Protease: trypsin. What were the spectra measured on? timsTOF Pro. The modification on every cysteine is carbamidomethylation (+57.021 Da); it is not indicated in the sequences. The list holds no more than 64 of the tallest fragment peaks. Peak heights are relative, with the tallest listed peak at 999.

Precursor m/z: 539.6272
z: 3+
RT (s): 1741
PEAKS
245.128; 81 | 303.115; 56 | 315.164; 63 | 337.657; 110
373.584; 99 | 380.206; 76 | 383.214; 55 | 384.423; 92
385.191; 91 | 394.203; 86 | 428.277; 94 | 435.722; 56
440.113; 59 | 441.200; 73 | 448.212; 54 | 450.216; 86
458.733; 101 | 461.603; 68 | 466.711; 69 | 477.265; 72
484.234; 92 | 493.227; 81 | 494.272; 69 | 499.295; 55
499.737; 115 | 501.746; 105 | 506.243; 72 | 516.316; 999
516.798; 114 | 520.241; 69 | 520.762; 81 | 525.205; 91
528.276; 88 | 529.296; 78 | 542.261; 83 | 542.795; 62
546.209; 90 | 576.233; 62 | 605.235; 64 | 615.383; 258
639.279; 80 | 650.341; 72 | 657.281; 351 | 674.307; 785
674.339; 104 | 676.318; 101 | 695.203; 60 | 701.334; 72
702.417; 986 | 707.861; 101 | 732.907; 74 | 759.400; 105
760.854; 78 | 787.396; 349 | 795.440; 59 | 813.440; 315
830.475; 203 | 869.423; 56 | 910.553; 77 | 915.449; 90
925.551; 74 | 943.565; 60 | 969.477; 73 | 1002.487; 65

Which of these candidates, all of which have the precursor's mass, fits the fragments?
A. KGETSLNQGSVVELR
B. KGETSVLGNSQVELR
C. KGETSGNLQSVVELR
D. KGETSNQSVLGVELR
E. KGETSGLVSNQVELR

C, which is KGETSGNLQSVVELR.

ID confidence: 0.99
Peak identities:
y4	516.316
y5 +V	615.383
y6 +S	702.417
y7 +Q	830.475
y8 +L	943.565
y9 2+ +N	529.296
b3 +KGE	315.164
b7	674.307
b7 2+	337.657
b8 +L	787.396
b8 2+	394.203
b9 +Q	915.449
b10 +S	1002.487
b10 2+	501.746
y4-NH3	499.295
y7-NH3	813.440
y8-H2O	925.551
y13-NH3 2+	707.861
b6-H2O	542.261
b7-NH3	657.281
b8-H2O 2+	385.191
b10-NH3 2+	493.227
a8	759.400